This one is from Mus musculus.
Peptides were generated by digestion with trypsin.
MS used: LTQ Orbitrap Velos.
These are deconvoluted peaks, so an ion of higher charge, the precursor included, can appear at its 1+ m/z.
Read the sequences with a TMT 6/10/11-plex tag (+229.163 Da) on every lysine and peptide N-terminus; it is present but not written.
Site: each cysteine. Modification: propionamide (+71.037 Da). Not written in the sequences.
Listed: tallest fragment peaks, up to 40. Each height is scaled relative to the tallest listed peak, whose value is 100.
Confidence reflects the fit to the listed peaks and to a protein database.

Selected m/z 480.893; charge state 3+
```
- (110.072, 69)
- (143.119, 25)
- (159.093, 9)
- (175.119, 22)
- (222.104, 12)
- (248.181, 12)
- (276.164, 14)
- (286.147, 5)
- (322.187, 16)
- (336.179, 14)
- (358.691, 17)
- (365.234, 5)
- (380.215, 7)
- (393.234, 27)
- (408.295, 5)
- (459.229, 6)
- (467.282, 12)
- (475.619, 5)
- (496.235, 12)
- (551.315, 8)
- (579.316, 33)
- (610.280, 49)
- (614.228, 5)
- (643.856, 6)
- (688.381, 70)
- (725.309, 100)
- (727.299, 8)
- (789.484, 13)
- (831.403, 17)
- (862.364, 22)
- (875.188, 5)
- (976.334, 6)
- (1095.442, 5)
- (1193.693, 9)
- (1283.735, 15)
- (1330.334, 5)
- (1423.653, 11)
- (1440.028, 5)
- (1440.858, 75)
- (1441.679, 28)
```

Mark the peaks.
175.119 -> y1 +R; 322.187 -> y2 +F; 496.235 -> y3 +C; 610.280 -> y4 +N; 725.309 -> y5 +D; 862.364 -> y6 +H; 393.234 -> b1 +Y; 579.316 -> b2 +W; 358.691 -> b3^2 +H; 831.403 -> b4 +D; 365.234 -> a1; 551.315 -> a2; 688.381 -> a3; 110.072 -> immonium H; 159.093 -> immonium W

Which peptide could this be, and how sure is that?
YWHDNCFR, firm

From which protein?
Four and a half LIM domains protein 1 (Fhl1, P97447), residues 60 to 67.

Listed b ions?
b1, b2, b3 and b4.

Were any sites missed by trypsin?
Zero.

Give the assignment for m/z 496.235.
For m/z 496.235, the assignment is y3: the last 3 residues (CFR), charge 1+.